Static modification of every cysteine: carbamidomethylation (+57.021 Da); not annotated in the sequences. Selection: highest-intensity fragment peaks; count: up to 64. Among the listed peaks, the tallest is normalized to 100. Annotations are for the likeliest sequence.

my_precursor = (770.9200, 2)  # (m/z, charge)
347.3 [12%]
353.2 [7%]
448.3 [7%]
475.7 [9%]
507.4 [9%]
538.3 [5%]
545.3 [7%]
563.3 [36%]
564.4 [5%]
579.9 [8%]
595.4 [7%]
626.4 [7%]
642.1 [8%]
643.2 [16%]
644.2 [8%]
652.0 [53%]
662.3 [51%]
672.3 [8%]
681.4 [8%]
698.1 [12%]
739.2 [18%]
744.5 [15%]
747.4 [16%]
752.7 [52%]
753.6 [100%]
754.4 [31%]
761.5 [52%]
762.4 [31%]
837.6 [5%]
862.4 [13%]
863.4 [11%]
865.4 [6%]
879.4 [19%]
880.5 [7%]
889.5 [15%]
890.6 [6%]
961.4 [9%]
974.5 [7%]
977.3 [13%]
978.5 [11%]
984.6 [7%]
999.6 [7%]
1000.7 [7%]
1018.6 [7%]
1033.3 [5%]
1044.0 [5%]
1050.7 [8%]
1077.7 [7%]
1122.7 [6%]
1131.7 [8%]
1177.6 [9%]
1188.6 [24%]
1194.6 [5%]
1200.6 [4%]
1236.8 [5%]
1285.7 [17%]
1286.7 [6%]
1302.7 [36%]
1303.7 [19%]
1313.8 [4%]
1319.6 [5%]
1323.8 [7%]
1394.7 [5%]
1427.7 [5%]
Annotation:
- 347.3: y3 +SLK
- 448.3: y4 +T
- 563.3: y5 +D
- 662.3: y6 +V
- 761.5: y7 +V
- 889.5: y8 +Q
- 1131.7: y10 +NQ
- 1188.6: y11 +G
- 1302.7: y12 +N
- 652.0: y12^2+
- 353.2: b3 +[+26.0157]-VLN
- 879.4: b8
- 1194.6: b11 +VDT
- 1394.7: b13 +SL
- 545.3: y5-H2O
- 999.6: y9-H2O
- 507.4: b5-NH3
- 862.4: b8-NH3
- 1177.6: b11-NH3
- 564.4: y5 isotope
- 880.5: b8 isotope
- 890.6: y8 isotope
- 1303.7: y12 isotope
Top hit: [+26.0157]-VLNGNQQVVDTSLK
Confidence in the match: leaning

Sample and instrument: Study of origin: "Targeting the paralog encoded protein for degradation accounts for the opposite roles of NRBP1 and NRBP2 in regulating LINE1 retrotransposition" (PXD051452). The sample under study is from Homo sapiens. The sample: strain: MCF-7; material: cells; extract: immunoprecipitate, in-gel trypsin digest. Proteolytic enzyme: trypsin. The fragment scans are low resolution (about ±0.5 m/z).